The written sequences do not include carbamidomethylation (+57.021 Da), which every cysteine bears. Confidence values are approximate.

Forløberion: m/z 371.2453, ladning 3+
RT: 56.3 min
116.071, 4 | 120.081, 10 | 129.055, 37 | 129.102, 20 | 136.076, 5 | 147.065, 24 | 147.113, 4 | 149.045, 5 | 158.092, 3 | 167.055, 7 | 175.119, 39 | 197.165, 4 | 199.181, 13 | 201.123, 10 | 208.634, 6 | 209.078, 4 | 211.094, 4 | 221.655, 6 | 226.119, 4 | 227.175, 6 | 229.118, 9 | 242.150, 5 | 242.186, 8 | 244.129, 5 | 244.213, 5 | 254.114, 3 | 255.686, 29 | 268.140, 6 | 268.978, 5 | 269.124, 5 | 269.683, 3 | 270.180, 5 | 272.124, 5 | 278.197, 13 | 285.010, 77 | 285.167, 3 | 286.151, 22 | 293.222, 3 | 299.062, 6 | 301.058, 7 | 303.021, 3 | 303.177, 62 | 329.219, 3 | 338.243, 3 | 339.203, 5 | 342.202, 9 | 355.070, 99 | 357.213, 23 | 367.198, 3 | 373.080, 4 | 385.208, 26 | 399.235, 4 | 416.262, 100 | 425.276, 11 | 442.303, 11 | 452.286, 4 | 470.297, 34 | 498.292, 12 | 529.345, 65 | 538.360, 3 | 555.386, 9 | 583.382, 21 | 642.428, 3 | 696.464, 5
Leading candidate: LKDILLIQR (confidence 99%)
PTMs: none
Elemental formula: C51H94N14O13
Bond coverage: 7 of 8
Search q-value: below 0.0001
Protein: 26S protease regulatory subunit, putative (EHI_180350, C4M285)
Position in protein: 38-46
Measured neutral mass: 1110.714 Da
Explained peaks: 175.119 y1 +R; 303.177 y2 +Q; 416.262 y3 +I; 208.634 y3 2+; 529.345 y4 +L; 642.428 y5 +L; 242.186 b2 +LK; 357.213 b3 +D; 470.297 b4 +I; 583.382 b5 +L; 696.464 b6 +L; 158.092 y1-NH3; 285.167 y2-H2O; 286.151 y2-NH3; 399.235 y3-NH3; 339.203 b3-H2O; 452.286 b4-H2O; 329.219 a3; 442.303 a4; 555.386 a5; 199.181 IL-CO internal; 201.123 DI-CO internal; 227.175 IL internal; 229.118 DI internal; 242.150 IQ internal; 244.129 KD internal; 342.202 DIL internal

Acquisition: Organism of origin: Entamoeba histolytica HM-1:IMSS. Experimental condition: strain: HM-1:IMSS; material: trophozoites; genotype: empty vector (pEhEx-HA mock); treatment: DSP crosslinking; medium: BIS medium; extract: anti-HA co-immunoprecipitation eluate. Digested with trypsin. Mass spectrometer: Orbitrap Fusion Lumos.